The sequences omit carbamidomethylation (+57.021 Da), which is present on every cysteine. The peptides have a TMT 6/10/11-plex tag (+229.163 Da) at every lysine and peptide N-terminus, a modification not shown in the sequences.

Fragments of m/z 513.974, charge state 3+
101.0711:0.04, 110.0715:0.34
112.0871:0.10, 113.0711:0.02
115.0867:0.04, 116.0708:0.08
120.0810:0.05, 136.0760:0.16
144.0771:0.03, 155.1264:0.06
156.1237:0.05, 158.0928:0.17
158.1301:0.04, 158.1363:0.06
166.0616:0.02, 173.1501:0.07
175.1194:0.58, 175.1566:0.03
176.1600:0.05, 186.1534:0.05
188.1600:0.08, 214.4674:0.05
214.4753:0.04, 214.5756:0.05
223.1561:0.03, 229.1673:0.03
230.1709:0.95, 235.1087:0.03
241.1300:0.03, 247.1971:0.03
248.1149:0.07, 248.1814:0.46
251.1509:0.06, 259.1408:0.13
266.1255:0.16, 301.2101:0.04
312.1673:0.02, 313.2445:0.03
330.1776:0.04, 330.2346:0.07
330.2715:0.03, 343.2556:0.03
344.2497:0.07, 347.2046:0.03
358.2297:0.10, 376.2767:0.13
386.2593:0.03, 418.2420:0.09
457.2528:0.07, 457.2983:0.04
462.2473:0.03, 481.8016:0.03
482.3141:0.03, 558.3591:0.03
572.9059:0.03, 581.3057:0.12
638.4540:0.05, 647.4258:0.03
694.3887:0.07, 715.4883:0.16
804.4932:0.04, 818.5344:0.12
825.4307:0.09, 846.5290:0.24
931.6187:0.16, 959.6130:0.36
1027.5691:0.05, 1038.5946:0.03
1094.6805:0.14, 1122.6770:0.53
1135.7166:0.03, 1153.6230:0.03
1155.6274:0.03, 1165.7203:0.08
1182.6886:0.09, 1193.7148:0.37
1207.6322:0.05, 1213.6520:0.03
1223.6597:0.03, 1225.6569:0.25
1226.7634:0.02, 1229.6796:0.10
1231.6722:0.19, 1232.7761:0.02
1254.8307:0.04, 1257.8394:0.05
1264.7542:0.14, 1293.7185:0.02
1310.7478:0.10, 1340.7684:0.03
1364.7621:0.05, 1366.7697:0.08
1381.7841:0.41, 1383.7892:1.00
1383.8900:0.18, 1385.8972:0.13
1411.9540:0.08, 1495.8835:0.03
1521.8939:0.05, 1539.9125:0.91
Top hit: QKMLYAATR
Posterior probability: 99%
Modified residues: only the fixed ones
Elemental formula: C63[13C]8H120N16[15N]2O17S
Monoisotopic mass: 1538.9009 Da
Backbone bonds with an ion: 8 of 8
From protein: Twinfilin-1 (TWF1, Q12792)
Location: 97-105
Observed mass: 1538.900 Da
Peak assignments:
175.1194: y1
347.2046: y3
418.2420: y4
581.3057: y5
694.3887: y6
825.4307: y7
1182.6886: y8
358.2297: b1
715.4883: b2
846.5290: b3
959.6130: b4
1122.6770: b5
1193.7148: b6
1264.7542: b7
158.0928: y1-17
259.1408: y2-17
330.1776: y3-17
330.2346: a1
818.5344: a3
931.6187: a4
1094.6805: a5
1165.7203: a6
1539.9125: precursor
101.0711: imm. Q
112.0871: imm. R-17
136.0760: imm. Y
230.1709: cleaved tag

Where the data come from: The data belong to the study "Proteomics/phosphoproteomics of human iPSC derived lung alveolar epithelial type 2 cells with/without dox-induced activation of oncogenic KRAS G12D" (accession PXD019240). Sample: Homo sapiens. Recorded for this sample: strain: iPSC line with NKX2-1 GFP and SFTPC tdTomato reporters; material: iPSC-derived alveolar epithelial type 2 cells; genotype: doxycycline-inducible KRAS G12D in AAVS1; extract: whole proteome; tmt mix: doxycycline vs vehicle. Proteins were cut into peptides with trypsin. The mass spectrometer used for acquisition was Q Exactive HF-X. Processing: isotope clusters collapsed and converted to charge 1; other peaks left as measured.